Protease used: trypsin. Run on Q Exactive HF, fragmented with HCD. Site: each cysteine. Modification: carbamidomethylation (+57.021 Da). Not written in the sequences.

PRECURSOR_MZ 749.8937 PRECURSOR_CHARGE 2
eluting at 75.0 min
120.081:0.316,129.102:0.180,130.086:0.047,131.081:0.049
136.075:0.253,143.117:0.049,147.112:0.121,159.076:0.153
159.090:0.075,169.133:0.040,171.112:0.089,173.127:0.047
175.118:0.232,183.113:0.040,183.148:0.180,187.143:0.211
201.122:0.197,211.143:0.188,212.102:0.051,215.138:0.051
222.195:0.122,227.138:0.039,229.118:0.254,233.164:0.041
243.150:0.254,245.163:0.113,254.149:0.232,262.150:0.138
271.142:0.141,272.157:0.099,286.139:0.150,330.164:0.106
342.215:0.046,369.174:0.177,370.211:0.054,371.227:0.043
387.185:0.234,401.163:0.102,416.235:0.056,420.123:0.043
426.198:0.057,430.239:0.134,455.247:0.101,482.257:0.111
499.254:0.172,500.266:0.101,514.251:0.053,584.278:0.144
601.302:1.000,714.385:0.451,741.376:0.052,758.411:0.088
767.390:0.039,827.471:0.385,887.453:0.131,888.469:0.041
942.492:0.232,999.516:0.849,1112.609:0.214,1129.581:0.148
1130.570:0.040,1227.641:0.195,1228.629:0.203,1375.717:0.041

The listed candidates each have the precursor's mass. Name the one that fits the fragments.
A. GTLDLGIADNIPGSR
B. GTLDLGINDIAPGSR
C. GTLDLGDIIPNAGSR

Candidate C.

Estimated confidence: 0.99
Annotated peaks: 601.302 y6, 999.516 y10, 714.385 y7, 827.471 y8, 229.118 int LD, 387.185 b4, 254.149 b3-H2O, 175.118 y1, 942.492 y9, 1112.609 y11, 187.143 int TL-CO, 201.122 int LD-CO, 211.143 int IP, 183.148 int IP-CO, 369.174 b4-H2O, 159.076 b2, 286.139 int DLG, 584.278 y6-NH3, 262.150 y2, 482.257 b5-H2O, 330.164 int TLD, 401.163 int DLGD, 500.266 b5, 272.157 b3, 171.112 int LG, 741.376 parent-NH3++, 215.138 int TL, 212.102 int PN, 143.117 int LG-CO, 131.081 a2, 767.390 b8-H2O